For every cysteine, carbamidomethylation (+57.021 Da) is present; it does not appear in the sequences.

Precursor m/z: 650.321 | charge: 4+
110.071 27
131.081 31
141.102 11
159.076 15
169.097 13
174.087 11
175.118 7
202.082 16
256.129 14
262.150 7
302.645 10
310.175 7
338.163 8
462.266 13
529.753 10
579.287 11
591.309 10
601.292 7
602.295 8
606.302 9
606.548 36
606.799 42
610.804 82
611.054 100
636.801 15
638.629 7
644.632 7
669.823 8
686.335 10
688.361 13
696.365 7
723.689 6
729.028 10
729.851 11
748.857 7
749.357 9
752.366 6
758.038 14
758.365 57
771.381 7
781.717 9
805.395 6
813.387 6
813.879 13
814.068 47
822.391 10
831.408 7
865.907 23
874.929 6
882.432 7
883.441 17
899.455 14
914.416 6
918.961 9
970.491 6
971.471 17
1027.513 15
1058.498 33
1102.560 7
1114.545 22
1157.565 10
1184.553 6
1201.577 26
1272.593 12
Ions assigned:
m/z 175.118: y1 +R
m/z 262.150: y2 +S
m/z 462.266: y4 +SL
m/z 591.309: y5 +E
m/z 688.361: y6 +P
m/z 899.455: y8 +QT[Dehydrated]
m/z 970.491: y9 +A
m/z 1027.513: y10 +G
m/z 1114.545: y11 +S
m/z 1201.577: y12 +S
m/z 601.292: y12++
m/z 669.823: y13++ +H
m/z 748.857: y15++ +SA
m/z 805.395: y16++ +L
m/z 883.441: y18++ +GV
m/z 918.961: y19++ +A
m/z 729.028: y22+++ +PNH
m/z 758.038: y23+++ +S
m/z 781.717: y24+++ +A
m/z 814.068: y25+++ +P
m/z 610.804: y25++++
m/z 159.076: b2 +SA
m/z 256.129: b3 +P
m/z 1102.560: b12
m/z 882.432: y8-NH3
m/z 1184.553: y12-NH3
m/z 874.929: y18-NH3++
m/z 971.471: b11-H2O
m/z 131.081: a2
m/z 110.071: imm(H)
m/z 611.054: y25++++ M+1
m/z 749.357: y15++ M+1
Top hit: SAPASPNHAGVLSAHSSGAQT[Dehydrated]PESLSR
Estimated confidence: probable
Molecular formula: C108H172N36O39
Share of listed intensity explained: 57%
Cleavages seen: 19 of 26
Protein: Forkhead box protein K2 (FOXK2, Q01167)
Taxon: Homo sapiens

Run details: This one is from Homo sapiens. The sample: material: immunoprecipitated FOXK2 protein; extract: FOXK2 immunoprecipitation, S-Trap digest. Proteins were cut into peptides with trypsin. Instrument: Orbitrap Fusion Lumos (fragmentation by HCD).